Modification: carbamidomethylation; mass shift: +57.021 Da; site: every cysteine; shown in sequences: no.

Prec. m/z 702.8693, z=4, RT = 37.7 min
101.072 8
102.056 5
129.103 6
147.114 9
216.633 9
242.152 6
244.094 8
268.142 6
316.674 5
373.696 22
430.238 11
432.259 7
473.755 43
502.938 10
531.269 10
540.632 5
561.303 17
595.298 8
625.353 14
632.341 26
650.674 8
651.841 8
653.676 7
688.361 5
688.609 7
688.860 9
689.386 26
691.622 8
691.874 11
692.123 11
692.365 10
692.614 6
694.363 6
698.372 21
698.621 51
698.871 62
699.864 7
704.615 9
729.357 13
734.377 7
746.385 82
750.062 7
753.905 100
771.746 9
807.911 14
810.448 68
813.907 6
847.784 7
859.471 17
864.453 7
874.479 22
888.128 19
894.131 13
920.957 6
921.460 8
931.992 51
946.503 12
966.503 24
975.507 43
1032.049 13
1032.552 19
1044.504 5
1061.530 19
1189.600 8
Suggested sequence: (pyro)-QRVELLERELQELQDSLNAEREK
Estimated probability: 0.99
Molecular formula: C118H198N36O43; Error: +2.4 ppm; Matched intensity: 86%; Bonds covered: 14 of 22; Protein match: Nucleoprotein TPR (TPR, P12270); Observed mass: 2807.448 Da
Fragment matches: 101.072 [imm Q], 102.056 [imm E], 129.103 [y1-H2O], 147.114 [y1], 216.633 [y3 2+], 242.152 [internal LQ], 244.094 [internal QD], 268.142 [b2], 316.674 [y5 2+], 373.696 [y6 2+], 430.238 [y7 2+], 432.259 [y3], 473.755 [y8 2+], 502.938 [b12 3+], 531.269 [y9 2+], 540.632 [b13 3+], 561.303 [y4], 595.298 [y10 2+], 625.353 [b10 2+], 632.341 [y5], 650.674 [b16 3+], 651.841 [y11 2+], 689.386 [b11 2+], 698.372 [prec-H2O 4+], 698.621 [prec-NH3 4+], 698.871 [prec-NH3 4+ 13C], 729.357 [y6-NH3], 746.385 [y6], 750.062 [b19 3+], 753.905 [b12 2+], 771.746 [y19 3+], 810.448 [b13 2+], 847.784 [y21 3+], 859.471 [y7], 874.479 [b14 2+], 888.128 [b22 3+], 931.992 [b15 2+], 946.503 [y8], 966.503 [b16-H2O 2+], 975.507 [b16 2+], 1032.049 [b17 2+], 1032.552 [b17 2+ 13C], 1044.504 [y9-NH3], 1061.530 [y9], 1189.600 [y10]

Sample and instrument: Sample organism: Homo sapiens. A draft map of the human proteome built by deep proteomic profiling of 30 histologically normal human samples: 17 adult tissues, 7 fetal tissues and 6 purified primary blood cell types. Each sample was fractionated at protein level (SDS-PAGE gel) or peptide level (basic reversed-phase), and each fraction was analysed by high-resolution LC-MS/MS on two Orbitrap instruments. Sample details: clinical group: histologically normal; time: fetal; material: ovary; extract: basic reversed-phase peptide fractionation; method: basic reversed-phase fractionation, LTQ Orbitrap Velos; fraction: 23. The enzyme used for digestion was trypsin. Fragmentation used: HCD.